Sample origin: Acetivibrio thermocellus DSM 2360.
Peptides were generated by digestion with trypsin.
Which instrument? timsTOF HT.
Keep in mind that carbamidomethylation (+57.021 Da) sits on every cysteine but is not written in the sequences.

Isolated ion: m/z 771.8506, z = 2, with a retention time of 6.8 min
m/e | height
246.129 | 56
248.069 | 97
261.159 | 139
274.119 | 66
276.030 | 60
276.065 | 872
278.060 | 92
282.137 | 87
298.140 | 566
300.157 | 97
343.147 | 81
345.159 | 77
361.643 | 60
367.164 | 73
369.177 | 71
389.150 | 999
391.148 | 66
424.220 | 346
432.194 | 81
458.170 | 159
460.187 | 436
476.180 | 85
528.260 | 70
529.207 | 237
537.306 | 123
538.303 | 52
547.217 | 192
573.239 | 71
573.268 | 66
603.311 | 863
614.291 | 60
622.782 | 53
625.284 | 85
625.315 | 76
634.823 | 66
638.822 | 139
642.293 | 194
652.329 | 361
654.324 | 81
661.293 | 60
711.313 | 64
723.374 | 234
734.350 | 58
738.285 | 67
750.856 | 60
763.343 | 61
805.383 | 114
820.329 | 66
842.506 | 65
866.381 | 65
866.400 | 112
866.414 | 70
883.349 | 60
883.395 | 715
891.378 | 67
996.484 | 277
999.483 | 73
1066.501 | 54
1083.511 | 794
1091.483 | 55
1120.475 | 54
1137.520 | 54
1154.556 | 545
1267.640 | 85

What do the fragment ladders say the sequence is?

The 2+ precursor at m/z 771.8506 corresponds to a neutral mass of 1541.687 Da.

y series | from C-terminus | start H2O + H+ (19.018):
y2 261.159: +242.141 = a gap that fits E + L/I, or K + N (order open)
y3 424.220: +163.061 = Y
y4 537.306: +113.086 = L/I
y5 652.329: +115.023 = maybe D
y6 723.374: +71.045 = A
y7 883.395: +160.021 = C(+57.02)
y8 996.484: +113.089 = L/I
y9 1083.511: +87.027 = S
y10 1154.556: +71.045 = A
y11 1267.640: +113.084 = L/I
Delta (MH+ - last y): 275.05 = a gap that fits C(+57.02) + D (order open)

The b ladder begins at 1.007 (a proton) and is read from the N-terminus:
b2 276.065: +275.058 = a gap that fits C(+57.02) + D (order open)
b3 389.150: +113.085 = L/I
b4 460.187: +71.037 = A
b5 547.217: +87.030 = S
b7 820.329: +273.112 = a gap that fits C(+57.02) + L/I, or S + W (order open)
b8 891.378: +71.049 = A

Combined: (275.058 Da)LASLCA(115.023 Da)LY(242.141 Da). These steps give only the mass of each gap. Read L as L or I.

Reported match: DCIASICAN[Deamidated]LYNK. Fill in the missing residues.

275.058 = DC[Carbamidomethyl] (calculated 275.058)
115.023 = N[Deamidated] (calculated 115.027)
242.141 = NK (calculated 242.138)
Whole peptide: calculated 1541.685 Da, measured 1541.687.

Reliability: 99%
Interpreted peaks:
a2: 248.07
y2: 261.16
b2: 276.07
internal AN[Deamidated]L: 300.16
internal CIA: 345.16
b3: 389.15
y3: 424.22
a4: 432.19
b4: 460.19
b5-H2O: 529.21
y4: 537.31
b5: 547.22
y11-H2O++: 625.32
b6-H2O: 642.29
y5: 652.33
y6: 723.37
precursor-NH3++: 763.34
b7: 820.33
y7-NH3: 866.38
y7: 883.40
b8: 891.38
y8: 996.48
y9-NH3: 1066.50
y9: 1083.51
y10-NH3: 1137.52
y10: 1154.56
y11: 1267.64